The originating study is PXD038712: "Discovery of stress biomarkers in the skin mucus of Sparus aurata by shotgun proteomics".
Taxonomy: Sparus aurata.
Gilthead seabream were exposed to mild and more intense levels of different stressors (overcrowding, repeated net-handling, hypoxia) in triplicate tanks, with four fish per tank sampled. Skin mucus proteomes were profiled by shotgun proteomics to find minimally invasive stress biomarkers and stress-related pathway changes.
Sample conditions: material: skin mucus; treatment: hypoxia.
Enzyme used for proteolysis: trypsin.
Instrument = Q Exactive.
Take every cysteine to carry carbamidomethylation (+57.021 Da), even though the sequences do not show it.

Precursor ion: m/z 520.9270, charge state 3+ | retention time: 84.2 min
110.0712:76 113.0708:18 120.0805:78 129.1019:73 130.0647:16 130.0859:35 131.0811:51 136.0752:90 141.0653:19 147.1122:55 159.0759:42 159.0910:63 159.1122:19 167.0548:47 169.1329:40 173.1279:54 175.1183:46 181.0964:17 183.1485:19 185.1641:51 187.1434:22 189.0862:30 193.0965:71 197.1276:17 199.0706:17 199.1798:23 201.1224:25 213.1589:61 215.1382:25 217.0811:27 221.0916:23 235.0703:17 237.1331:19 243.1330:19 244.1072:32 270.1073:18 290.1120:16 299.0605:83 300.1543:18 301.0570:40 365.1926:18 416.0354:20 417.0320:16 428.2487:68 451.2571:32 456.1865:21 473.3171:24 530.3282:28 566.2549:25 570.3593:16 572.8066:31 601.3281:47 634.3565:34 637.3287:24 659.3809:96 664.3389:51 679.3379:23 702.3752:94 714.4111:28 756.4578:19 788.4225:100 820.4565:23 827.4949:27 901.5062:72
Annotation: 147.1122 y1, 473.3171 y4, 659.3809 y6, 788.4225 y7, 901.5062 y8, 451.2571 y8^2, 572.8066 y10^2, 637.3287 y11^2, 159.0759 b2, 129.1019 y1-18, 130.0859 y1-17, 141.0653 b2-18, 270.1073 b3-18, 131.0811 a2, 300.1543 int(LEG), 159.0910 immonium W
Peptide call: ASEEGWLEGELRGK (confidence 0.99)
PTMs: none; Chemical formula: C67H105N19O24; Calculated mass: 1559.7580 Da; Precursor mass error: +0.8 ppm; Cleavages seen: 8 of 13; From protein: SH3 domain containing 21 (sh3d21, A0A671XES5); Residues: 31-44; Measured neutral mass: 1559.759 Da; Stretches of unproven order: A1-S2, G5-W6, G9-E10, L11-G13
Apparently also in the isolation window: VHQLGEPVGDLLER (3+), giving 175.1183 y1, 237.1331 b2, 365.1926 b3, 530.3282 y4, 664.3389 b6, 702.3752 y6